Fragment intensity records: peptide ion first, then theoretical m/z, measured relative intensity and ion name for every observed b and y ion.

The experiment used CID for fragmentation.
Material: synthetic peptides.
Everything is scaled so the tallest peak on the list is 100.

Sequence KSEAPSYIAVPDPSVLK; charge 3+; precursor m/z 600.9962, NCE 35
260.197 -> I=2.0 (y2) / 359.265 -> I=2.0 (y3) / 378.219 -> I=28.0 (y7++) / 416.214 -> I=13.0 (b4)
427.753 -> I=8.0 (y8++) / 438.727 -> I=6.0 (b8++) / 463.271 -> I=1.0 (y9++) / 474.245 -> I=25.0 (b9++)
513.267 -> I=2.0 (b5) / 519.813 -> I=2.0 (y10++) / 523.779 -> I=57.0 (b10++) / 543.350 -> I=16.0 (y5)
572.306 -> I=7.0 (b11++) / 629.819 -> I=6.0 (b12++) / 644.861 -> I=1.0 (y12++) / 658.377 -> I=4.0 (y6)
678.346 -> I=2.0 (b13++) / 721.862 -> I=1.0 (b14++) / 755.430 -> I=100.0 (y7) / 763.362 -> I=4.0 (b7)
771.396 -> I=4.0 (b15++) / 793.427 -> I=1.0 (y15++) / 827.938 -> I=4.0 (b16++) / 836.943 -> I=2.0 (y16++)
854.498 -> I=6.0 (y8) / 876.446 -> I=4.0 (b8) / 925.535 -> I=4.0 (y9) / 947.483 -> I=16.0 (b9)
1046.552 -> I=10.0 (b10)

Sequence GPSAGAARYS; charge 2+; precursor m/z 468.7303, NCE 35
155.081 -> I=6.0 (b2) / 242.114 -> I=10.0 (b3) / 269.113 -> I=15.0 (y2) / 313.151 -> I=22.0 (b4)
334.677 -> I=3.0 (b8++) / 370.172 -> I=9.0 (b5) / 391.693 -> I=5.0 (y8++) / 416.209 -> I=35.0 (b9++)
425.214 -> I=17.0 (y3) / 440.220 -> I=5.0 (y9++) / 441.209 -> I=16.0 (b6) / 496.251 -> I=40.0 (y4)
512.246 -> I=4.0 (b7) / 567.289 -> I=28.0 (y5) / 624.310 -> I=100.0 (y6) / 668.347 -> I=18.0 (b8)
695.347 -> I=22.0 (y7) / 782.379 -> I=21.0 (y8) / 831.411 -> I=4.0 (b9)

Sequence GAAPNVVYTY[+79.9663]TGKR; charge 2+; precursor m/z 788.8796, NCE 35
360.235 -> I=1.0 (y3) / 461.283 -> I=3.0 (y4) / 510.267 -> I=5.0 (b6) / 583.784 -> I=2.0 (y9++)
609.336 -> I=7.0 (b7) / 640.805 -> I=7.0 (y10++) / 689.332 -> I=100.0 (y11++) / 704.313 -> I=7.0 (y5)
724.850 -> I=22.0 (y12++) / 772.399 -> I=5.0 (b8) / 805.360 -> I=14.0 (y6) / 873.446 -> I=1.0 (b9)
968.424 -> I=47.0 (y7) / 1067.492 -> I=34.0 (y8) / 1166.561 -> I=5.0 (y9) / 1280.604 -> I=2.0 (y10)
1377.656 -> I=3.0 (y11) / 1402.640 -> I=1.0 (b13)

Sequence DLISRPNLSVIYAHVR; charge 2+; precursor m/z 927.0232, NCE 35
411.246 -> I=1.0 (y3) / 482.283 -> I=1.0 (y4) / 585.336 -> I=6.0 (b5) / 634.859 -> I=2.0 (y11++)
645.347 -> I=3.0 (y5) / 712.910 -> I=4.0 (y12++) / 756.426 -> I=3.0 (y13++) / 758.431 -> I=3.0 (y6)
790.433 -> I=4.0 (b14++) / 796.431 -> I=2.0 (b7) / 812.968 -> I=3.0 (y14++) / 839.967 -> I=5.0 (b15++)
857.499 -> I=2.0 (y7) / 869.510 -> I=100.0 (y15++) / 909.515 -> I=7.0 (b8) / 944.531 -> I=4.0 (y8)
996.547 -> I=1.0 (b9) / 1057.615 -> I=3.0 (y9) / 1095.616 -> I=4.0 (b10) / 1171.658 -> I=1.0 (y10)
1208.700 -> I=5.0 (b11) / 1268.711 -> I=34.0 (y11) / 1371.763 -> I=3.0 (b12) / 1442.800 -> I=11.0 (b13)
1579.859 -> I=2.0 (b14) / 1678.927 -> I=7.0 (b15)

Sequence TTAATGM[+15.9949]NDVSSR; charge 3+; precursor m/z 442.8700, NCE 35
175.119 -> I=2.2 (y1) / 203.103 -> I=4.4 (b2) / 262.151 -> I=2.2 (y2) / 282.143 -> I=100.0 (y5++)
339.164 -> I=6.7 (y6++) / 349.183 -> I=42.2 (y3) / 412.682 -> I=8.9 (y7++) / 448.251 -> I=20.0 (y4)
562.754 -> I=4.4 (y11++) / 563.278 -> I=28.9 (y5) / 677.321 -> I=8.9 (y6) / 764.324 -> I=22.2 (b8)

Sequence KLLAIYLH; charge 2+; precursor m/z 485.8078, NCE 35
156.077 -> I=39.0 (y1) / 242.186 -> I=12.0 (b2) / 269.161 -> I=11.0 (y2) / 270.199 -> I=2.0 (b5++)
355.270 -> I=14.0 (b3) / 365.218 -> I=1.0 (y6++) / 408.273 -> I=2.0 (b7++) / 426.307 -> I=13.0 (b4)
432.224 -> I=44.0 (y3) / 539.392 -> I=30.0 (b5) / 545.308 -> I=21.0 (y4) / 616.345 -> I=44.0 (y5)
702.455 -> I=12.0 (b6) / 729.429 -> I=100.0 (y6) / 815.539 -> I=65.0 (b7) / 842.513 -> I=77.0 (y7)